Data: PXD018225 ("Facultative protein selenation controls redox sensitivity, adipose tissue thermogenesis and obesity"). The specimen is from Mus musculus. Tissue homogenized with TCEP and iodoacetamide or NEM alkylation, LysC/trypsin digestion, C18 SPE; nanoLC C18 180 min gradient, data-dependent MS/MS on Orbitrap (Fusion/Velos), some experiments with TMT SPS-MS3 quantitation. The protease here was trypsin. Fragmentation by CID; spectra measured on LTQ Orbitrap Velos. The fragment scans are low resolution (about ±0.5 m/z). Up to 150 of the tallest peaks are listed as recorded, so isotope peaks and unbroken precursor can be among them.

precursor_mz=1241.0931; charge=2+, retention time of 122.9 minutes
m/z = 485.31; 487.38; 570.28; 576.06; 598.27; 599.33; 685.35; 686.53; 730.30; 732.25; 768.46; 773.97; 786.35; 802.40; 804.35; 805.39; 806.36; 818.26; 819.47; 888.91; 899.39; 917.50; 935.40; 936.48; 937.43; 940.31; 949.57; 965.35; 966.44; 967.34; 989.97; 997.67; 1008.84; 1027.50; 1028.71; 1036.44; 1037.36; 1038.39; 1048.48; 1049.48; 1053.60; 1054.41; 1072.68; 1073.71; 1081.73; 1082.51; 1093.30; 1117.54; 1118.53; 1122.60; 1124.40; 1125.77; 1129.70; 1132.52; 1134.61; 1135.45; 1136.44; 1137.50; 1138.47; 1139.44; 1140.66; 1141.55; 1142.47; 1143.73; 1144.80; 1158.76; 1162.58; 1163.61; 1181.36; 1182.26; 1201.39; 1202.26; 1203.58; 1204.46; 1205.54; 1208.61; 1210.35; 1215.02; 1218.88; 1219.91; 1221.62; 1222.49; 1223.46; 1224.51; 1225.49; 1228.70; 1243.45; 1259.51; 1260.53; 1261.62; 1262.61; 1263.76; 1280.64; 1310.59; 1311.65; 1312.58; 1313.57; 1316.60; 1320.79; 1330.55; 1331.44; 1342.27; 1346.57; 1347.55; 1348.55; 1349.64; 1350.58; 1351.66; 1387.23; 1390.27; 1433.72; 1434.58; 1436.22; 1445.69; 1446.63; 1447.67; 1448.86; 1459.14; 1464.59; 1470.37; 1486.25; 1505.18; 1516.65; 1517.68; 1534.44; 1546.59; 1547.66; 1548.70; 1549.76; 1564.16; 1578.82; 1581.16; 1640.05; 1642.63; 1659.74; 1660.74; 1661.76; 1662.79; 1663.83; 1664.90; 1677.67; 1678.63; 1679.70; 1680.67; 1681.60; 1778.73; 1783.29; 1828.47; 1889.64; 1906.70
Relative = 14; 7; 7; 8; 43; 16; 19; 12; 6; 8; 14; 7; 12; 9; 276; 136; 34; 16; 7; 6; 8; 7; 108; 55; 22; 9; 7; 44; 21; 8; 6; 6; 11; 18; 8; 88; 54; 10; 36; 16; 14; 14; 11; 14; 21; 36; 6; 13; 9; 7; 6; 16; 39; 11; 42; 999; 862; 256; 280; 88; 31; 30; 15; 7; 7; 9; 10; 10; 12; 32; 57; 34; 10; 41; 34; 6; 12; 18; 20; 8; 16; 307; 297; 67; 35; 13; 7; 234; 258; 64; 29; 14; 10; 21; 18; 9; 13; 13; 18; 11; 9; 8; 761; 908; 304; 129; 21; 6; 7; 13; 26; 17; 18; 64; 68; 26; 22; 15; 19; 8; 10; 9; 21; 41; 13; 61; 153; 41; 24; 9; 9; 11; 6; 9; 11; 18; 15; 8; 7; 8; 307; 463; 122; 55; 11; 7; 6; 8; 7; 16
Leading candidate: (+229.16)-STGC(+125.05)DFAVSPNLMPMQQIST (fairly confident, 90%)
Chemical formula: C103[13C]4H170N25[15N]O35S3
Explained intensity: 51%
Bonds covered: 7 of 19
Protein match: Succinyl-CoA:3-ketoacid coenzyme A transferase 1, mitochondrial (Oxct1, Q9D0K2)
Residues: 501-520
Assigned peaks:
m/z 1135.45: b8+
m/z 1136.44: b8+ iso1
m/z 1346.57: y12+
m/z 1677.67: b13+
m/z 1222.49: b9+
m/z 1223.46: b9+ iso1
m/z 804.35: y7+
m/z 1259.51: y11+
m/z 805.39: y7+ iso1
m/z 935.40: y8+
m/z 1036.44: b7+
m/z 1446.63: y13+ iso1
m/z 1445.69: y13+
m/z 1546.59: b12+
m/z 936.48: y8+ iso1
m/z 1037.36: b7+ iso1
m/z 965.35: b6+
m/z 1204.46: b9-H2O+
m/z 1048.48: y9+
m/z 1205.54: b9-H2O+ iso1
m/z 1433.72: b11+
m/z 1516.65: y14+
m/z 966.44: b6+ iso1
m/z 1434.58: b11+ iso1
m/z 1049.48: y9+ iso1